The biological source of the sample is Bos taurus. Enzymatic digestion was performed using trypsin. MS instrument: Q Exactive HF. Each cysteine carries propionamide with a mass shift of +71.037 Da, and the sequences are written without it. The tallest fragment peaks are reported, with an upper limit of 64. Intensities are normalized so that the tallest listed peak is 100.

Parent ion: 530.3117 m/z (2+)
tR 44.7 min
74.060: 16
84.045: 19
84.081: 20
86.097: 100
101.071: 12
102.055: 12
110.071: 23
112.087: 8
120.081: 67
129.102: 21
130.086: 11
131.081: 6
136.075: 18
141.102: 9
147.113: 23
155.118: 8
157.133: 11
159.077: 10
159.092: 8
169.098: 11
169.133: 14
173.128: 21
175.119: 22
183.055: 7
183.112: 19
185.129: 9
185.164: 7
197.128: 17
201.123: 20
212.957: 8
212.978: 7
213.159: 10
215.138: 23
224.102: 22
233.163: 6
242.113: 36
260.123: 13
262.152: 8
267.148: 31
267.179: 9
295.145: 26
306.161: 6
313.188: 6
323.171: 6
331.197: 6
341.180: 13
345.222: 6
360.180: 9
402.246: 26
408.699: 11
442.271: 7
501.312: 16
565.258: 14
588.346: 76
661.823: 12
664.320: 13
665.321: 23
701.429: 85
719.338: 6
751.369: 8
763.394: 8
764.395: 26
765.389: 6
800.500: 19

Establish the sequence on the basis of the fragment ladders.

The 2+ precursor ion, m/z 530.3117, has neutral mass 1058.609 Da.

y series, reading in from the C-terminus, initial value water plus a proton (19.018):
y1 175.119: +156.101 = R
y3 345.222: +170.103 = a gap that could be A + V, or G + L/I
y4 402.246: +57.024 = G
y5 501.312: +99.066 = V
y6 588.346: +87.034 = S
y7 701.429: +113.083 = L/I
y8 800.500: +99.071 = V
Spacing between the final y ion and MH+: 259.12 = a gap that could be K + M, or M + Q

b-ion series, N-terminus onward, starting at 1.007 (a proton):
b2 159.077: +158.070 = a gap that could be A + S, or G + T
b3 260.123: +101.046 = T

From these steps alone: {158.070}TVLSVG{170.103}R. I and L are not distinguished.

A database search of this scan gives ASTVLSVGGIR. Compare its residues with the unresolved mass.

The gap of 158.070 is AS, calculated 158.069.
The gap of 170.103 is GI, calculated 170.106.
Peptide mass: 1058.608 Da (calculated).

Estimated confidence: very strong
Matched peaks:
175.119  y1
345.222  y3
402.246  y4
501.312  y5
588.346  y6
701.429  y7
800.500  y8
159.077  b2
260.123  b3
442.271  y9-H2O++
242.113  b3-H2O
341.180  b4-H2O
131.081  a2
74.060  imm T
86.097  imm L/I
112.087  imm R-NH3